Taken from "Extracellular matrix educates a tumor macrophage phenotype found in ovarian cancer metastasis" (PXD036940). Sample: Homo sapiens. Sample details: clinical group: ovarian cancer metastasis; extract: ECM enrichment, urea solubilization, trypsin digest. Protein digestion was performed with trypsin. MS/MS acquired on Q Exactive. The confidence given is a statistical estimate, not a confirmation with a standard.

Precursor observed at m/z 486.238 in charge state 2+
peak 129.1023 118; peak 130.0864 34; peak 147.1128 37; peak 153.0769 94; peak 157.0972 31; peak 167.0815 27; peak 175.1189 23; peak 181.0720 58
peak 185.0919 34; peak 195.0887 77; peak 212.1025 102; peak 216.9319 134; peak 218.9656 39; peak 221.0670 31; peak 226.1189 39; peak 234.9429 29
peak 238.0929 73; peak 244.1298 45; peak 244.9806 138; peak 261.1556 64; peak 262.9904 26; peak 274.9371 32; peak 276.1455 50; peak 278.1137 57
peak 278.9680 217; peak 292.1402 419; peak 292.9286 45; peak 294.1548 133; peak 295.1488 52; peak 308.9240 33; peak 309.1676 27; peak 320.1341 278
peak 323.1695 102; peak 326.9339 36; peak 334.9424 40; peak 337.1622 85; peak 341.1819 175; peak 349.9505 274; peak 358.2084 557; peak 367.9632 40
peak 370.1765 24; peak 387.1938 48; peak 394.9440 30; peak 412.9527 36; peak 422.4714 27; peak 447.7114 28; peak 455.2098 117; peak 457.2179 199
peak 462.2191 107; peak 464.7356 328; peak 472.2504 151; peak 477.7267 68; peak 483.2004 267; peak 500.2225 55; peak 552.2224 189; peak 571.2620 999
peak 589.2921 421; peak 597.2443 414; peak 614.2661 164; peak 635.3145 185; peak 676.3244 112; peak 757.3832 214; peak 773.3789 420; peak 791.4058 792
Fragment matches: [(147.11, "y1 +K"), (261.16, "y2 +N"), (358.21, "y3 +P"), (472.25, "y4 +N"), (635.31, "y5 +Y"), (791.41, "y7 +GV"), (181.07, "b1 +(+43.01)-H"), (238.09, "b2 +G"), (337.16, "b3 +V"), (500.22, "b4 +Y"), (614.27, "b5 +N"), (129.10, "y1-H2O"), (130.09, "y1-NH3"), (244.13, "y2-NH3"), (341.18, "y3-NH3"), (597.24, "b5-NH3"), (153.08, "a1"), (309.17, "a3"), (477.73, "precursor-NH3++")]
Peptide candidates: {"(+43.01)-HGVYNPNK": "fairly high, 85%", "something else": "very low, 15%"}
Modifications: carbamylation on the N-terminus
Formula: C42H62N14O13
Calculated monoisotopic mass: 970.4621 Da
Cleavages seen: 7 of 7
Protein: Malate dehydrogenase, mitochondrial (MDH2, P40926)
Position in protein: 158-165
Species: Homo sapiens
Precursor neutral mass: 970.461 Da